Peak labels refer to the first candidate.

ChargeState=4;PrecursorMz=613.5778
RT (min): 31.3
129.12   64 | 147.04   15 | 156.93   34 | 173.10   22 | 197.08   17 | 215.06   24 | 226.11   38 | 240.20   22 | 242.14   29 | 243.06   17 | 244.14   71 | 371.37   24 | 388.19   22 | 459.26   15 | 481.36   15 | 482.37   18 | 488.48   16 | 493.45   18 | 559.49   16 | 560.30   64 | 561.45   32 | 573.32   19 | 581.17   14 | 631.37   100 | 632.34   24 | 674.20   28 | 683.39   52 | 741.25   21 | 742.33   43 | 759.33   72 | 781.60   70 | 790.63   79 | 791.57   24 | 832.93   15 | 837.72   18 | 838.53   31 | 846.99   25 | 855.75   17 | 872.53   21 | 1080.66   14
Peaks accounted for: y1 +K = 147.04 | y2 +P = 244.14 | y4 +GS = 388.19 | y5 +A = 459.26 | y6 +T = 560.30 | y7 +A = 631.37 | y8 +Q = 759.33 | y9 +I = 872.53 | b14^2+ = 790.63 | b15^2+ +I = 846.99 | y1-H2O = 129.12 | y2-H2O = 226.11 | y8-NH3 = 742.33 | b12-H2O^2+ = 683.39 | b14-H2O^2+ = 781.60 | a2 = 215.06 | b13^2+ or y8-H2O = 741.25 | y6 M+1 = 561.45 | y7 M+1 = 632.34
Sequence: ELEKPMQSKPQSPVIQATAGSPK [fairly high, 90%]
Formula: C106H179N29O35S
Calculated monoisotopic mass: 2450.2839 Da
Mass error: -0.7 ppm
Share of listed intensity explained: 67%
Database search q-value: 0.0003
From protein: Brefeldin A-inhibited guanine nucleotide-exchange protein 2 (Arfgef2, A2A5R2)
Species: Mus musculus
Neutral mass: 2450.282 Da
Residues the ladder does not order: E1-V14, G20-S21

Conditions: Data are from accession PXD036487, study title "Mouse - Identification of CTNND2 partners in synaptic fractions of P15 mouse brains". Organism(s): Mus musculus. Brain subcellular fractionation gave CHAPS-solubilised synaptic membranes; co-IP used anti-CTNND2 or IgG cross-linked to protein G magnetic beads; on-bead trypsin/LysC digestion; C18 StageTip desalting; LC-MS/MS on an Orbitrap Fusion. Proteolysis was carried out with trypsin. Mass spectrometer: Orbitrap Fusion. Fragmentation method: HCD. Fragment tolerance: 0.5 m/z.